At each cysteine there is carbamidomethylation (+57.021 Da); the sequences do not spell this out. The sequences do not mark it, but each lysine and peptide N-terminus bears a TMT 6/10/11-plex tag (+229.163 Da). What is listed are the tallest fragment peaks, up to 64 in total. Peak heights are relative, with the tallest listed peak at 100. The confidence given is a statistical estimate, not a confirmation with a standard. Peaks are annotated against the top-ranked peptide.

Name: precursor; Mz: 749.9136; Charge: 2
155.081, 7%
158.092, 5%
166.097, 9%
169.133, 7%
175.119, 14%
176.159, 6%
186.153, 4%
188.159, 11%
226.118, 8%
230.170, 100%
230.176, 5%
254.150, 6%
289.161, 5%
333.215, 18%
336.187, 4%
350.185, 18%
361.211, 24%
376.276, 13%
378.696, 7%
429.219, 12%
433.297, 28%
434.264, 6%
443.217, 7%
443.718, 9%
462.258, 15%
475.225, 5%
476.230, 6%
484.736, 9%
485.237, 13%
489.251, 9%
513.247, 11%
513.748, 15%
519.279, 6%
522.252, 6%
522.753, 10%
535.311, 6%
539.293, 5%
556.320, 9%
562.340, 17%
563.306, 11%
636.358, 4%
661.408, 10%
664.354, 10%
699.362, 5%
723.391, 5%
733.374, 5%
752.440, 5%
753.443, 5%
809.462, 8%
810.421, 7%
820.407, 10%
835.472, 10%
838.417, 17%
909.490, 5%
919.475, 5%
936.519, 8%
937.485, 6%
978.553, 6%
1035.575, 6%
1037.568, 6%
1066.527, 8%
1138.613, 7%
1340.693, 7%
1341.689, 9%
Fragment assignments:
376.28 → y1
433.30 → y2
562.34 → y3
661.41 → y4
835.47 → y6
936.52 → y7
1037.57 → y8
1138.61 → y9
361.21 → b1
462.26 → b2
563.31 → b3
664.35 → b4
838.42 → b6
937.49 → b7
1066.53 → b8
733.37 → b5-H2O
820.41 → b6-H2O
919.48 → b7-H2O
333.22 → a1
434.26 → a2
535.31 → a3
636.36 → a4
810.42 → a6
909.49 → a7
230.17 → cleaved tag
Proposed sequence: MTTTSSVEGK
Chance of being right: 99%
Mods: only the fixed ones | Precursor error: +0.8 ppm | Cleavages seen: 8 of 9 | Precursor neutral mass: 1497.813 Da | Stretches of unproven order: none

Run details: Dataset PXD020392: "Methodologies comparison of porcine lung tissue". The sample was sourced from Sus scrofa domesticus. Conditions of this sample: material: lung tissue; tmt mix: control and hydrogen sulfide inhalation lung samples; fraction: fraction 4. Enzyme used for proteolysis: trypsin. Fragmentation was carried out by HCD, with Orbitrap Fusion Lumos as the instrument.